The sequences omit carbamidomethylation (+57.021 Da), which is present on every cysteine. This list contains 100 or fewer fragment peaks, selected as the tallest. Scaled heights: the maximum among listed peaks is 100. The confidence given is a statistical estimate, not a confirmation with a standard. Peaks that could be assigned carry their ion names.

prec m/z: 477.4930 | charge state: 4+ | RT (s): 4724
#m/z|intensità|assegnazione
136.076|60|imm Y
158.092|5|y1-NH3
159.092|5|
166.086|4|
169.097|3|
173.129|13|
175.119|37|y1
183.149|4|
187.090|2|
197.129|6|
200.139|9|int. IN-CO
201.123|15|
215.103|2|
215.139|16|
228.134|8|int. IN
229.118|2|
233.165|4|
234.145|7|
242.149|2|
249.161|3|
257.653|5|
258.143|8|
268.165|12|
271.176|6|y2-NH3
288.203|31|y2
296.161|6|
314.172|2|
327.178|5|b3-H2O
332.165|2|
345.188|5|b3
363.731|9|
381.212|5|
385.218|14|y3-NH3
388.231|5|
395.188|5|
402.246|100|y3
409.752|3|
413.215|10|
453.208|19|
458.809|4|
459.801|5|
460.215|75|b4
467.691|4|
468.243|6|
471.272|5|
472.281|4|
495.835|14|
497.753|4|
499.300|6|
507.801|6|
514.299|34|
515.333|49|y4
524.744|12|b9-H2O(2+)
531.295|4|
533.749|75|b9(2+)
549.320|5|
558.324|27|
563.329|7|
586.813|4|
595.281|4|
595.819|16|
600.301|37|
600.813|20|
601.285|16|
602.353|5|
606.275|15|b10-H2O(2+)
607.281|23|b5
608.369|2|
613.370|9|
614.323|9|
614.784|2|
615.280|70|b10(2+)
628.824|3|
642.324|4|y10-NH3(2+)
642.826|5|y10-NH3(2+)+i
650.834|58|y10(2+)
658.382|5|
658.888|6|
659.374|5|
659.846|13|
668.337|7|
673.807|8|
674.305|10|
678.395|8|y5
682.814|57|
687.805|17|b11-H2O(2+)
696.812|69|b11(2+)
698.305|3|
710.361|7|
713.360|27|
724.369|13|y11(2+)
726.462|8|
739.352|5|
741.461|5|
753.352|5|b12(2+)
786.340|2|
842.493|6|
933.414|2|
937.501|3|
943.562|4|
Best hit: RSTDFTSRDYYINIR
Probability correct: 99%
Runners-up: nothing close
Formula: C83H127N25O27; Bond coverage: 9 of 14; From protein: ATP-dependent RNA helicase DHX15 (DHX15, O43143); Protein positions: 676-690; Protein's organism: Homo sapiens

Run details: The biological material was derived from Homo sapiens. The sample was digested using trypsin. Fragmentation = HCD.